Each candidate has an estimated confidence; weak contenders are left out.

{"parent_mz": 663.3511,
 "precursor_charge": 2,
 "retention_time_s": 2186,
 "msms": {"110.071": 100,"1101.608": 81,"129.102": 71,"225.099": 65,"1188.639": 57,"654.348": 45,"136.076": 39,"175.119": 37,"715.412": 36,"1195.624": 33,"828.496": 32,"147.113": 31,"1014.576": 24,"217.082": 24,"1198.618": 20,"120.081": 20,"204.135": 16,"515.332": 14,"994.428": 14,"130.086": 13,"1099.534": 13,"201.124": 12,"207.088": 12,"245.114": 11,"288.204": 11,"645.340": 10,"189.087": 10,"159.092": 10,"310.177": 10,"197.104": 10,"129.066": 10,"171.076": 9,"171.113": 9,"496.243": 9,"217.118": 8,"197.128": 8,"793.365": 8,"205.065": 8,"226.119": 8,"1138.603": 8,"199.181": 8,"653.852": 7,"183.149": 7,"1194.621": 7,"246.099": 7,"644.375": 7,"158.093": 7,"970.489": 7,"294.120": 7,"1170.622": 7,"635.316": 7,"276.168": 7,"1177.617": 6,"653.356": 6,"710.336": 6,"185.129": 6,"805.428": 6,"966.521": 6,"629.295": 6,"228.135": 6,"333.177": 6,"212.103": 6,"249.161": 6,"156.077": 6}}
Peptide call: HSSWLAEVQIR
How sure: 99%
Modified residues: none
Monoisotopic mass: 1324.6888 Da
Matched intensity: 52%
Bonds covered: 9 of 10
Residues the ladder does not order: V8-Q9
What each peak is: 110.071: Imm-H; 158.093: y1-NH3; 159.092: Imm-W; 175.119: y1; 185.129: internal LA; 197.104: a2; 207.088: b2-H2O; 225.099: b2; 228.135: internal VQ; 288.204: y2; 294.120: b3-H2O; 515.332: y4; 644.375: y5; 654.348: parent-H2O²⁺; 715.412: y6; 793.365: b7-H2O; 828.496: y7; 1014.576: y8; 1101.608: y9; 1170.622: y10-H2O; 1188.639: y10
Further peaks fit a co-eluting peptide: KVELFDVYEGK/2 at m/z 663.85, with 147.113: y1; 204.135: y2; 333.177: y3; 496.243: y4; 710.336: y6; 970.489: y8; 1099.534: y9

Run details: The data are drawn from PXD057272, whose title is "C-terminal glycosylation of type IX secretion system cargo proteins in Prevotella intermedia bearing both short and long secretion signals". The sample was obtained from Prevotella intermedia ATCC 25611 = DSM 20706. Experimental condition: strain: ATCC 25611; medium: brain-heart infusion and tryptic soy broth with hemin, vitamin K and cysteine; time: 24 h growth. The sample was digested using trypsin. Tandem mass spectra were obtained on Orbitrap Fusion Lumos.